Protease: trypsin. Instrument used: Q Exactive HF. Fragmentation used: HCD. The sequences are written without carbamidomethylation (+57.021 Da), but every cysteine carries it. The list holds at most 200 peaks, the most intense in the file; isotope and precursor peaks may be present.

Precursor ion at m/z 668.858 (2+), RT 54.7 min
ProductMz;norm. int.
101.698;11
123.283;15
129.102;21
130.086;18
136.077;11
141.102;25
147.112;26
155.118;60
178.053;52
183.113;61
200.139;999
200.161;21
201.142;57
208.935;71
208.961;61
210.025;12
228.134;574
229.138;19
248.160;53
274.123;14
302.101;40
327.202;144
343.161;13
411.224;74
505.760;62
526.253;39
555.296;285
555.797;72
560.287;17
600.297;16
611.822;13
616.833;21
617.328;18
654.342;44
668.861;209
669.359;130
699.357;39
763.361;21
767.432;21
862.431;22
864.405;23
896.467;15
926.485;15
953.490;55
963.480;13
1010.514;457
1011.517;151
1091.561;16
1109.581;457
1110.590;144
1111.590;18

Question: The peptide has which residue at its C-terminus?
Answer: The residue is lysine (K).

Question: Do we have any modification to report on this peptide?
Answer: The answer is no.

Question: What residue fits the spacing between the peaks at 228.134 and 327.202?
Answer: The difference is 99.068, which corresponds to valine (V), residue mass 99.068.

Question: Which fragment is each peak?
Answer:
y(1) 147.112
y(2) 248.160
y(3) 411.224
y(4) 526.253
y(5) 654.342
y(6) 767.432
y(7) 896.467
y(8) 953.490
y(9) 1010.514
y(9)(2+) 505.760
y(10) 1109.581
y(10)(2+) 555.296
b(2) 228.134
b(3) 327.202
b(9) 926.485
y(1)-18 129.102
y(1)-17 130.086
y(10)-18 1091.561
a(2) 200.139
precursor(2+) 668.861
internal-VGGE 343.161
imm(Y) 136.077
a(2)+i 201.142
b(2)+i 229.138
y(10)(2+)+i 555.797
precursor(2+)+i 669.359
y(9)+i 1011.517
y(10)+i 1110.590
y(10)+2i 1111.590

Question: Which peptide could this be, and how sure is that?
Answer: NIVGGEIKDYTK
Posterior probability: 99%

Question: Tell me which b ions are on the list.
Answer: b2, b3 and b9.